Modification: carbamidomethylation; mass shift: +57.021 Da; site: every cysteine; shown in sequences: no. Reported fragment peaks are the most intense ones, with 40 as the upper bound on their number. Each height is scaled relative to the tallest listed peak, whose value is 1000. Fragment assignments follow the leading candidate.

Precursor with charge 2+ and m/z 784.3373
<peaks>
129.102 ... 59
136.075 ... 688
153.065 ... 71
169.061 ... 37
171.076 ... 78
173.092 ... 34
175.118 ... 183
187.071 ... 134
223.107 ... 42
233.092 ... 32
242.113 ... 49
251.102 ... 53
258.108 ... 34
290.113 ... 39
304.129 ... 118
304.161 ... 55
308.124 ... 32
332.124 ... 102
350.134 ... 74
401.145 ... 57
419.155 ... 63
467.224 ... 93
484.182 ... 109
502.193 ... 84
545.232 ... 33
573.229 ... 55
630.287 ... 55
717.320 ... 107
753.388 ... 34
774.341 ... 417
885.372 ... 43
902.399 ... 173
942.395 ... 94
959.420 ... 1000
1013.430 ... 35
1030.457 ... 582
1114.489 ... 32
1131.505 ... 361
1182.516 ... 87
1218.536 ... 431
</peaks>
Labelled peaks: {"175.118": "y1", "304.161": "y2", "467.224": "y3", "630.287": "y4", "717.320": "y5", "774.341": "y6", "902.399": "y7", "959.420": "y8", "1030.457": "y9", "1131.505": "y10", "1218.536": "y11", "187.071": "b2", "350.134": "b3", "885.372": "y7-NH3", "942.395": "y8-NH3", "1013.430": "y9-NH3", "169.061": "b2-H2O", "332.124": "b3-H2O", "419.155": "b4-H2O", "173.092": "TA internal", "223.107": "YS-CO internal", "233.092": "YS-H2O internal", "251.102": "YS internal", "290.113": "GYS-H2O internal", "308.124": "GYS internal", "136.075": "Imm-Y"}
Best hit: EGYSTAGQGSYYER (prob. 0.99)
Mods: none | Theoretical neutral mass: 1566.6587 Da | Matched intensity: 85%

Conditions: In terms of species, the sample is from Prevotella intermedia ATCC 25611 = DSM 20706. The sample: strain: ATCC 25611; medium: brain-heart infusion and tryptic soy broth with hemin, vitamin K and cysteine; time: 24 h growth. The protein sample was treated with trypsin for digestion. Mass spectrometer: Orbitrap Fusion Lumos.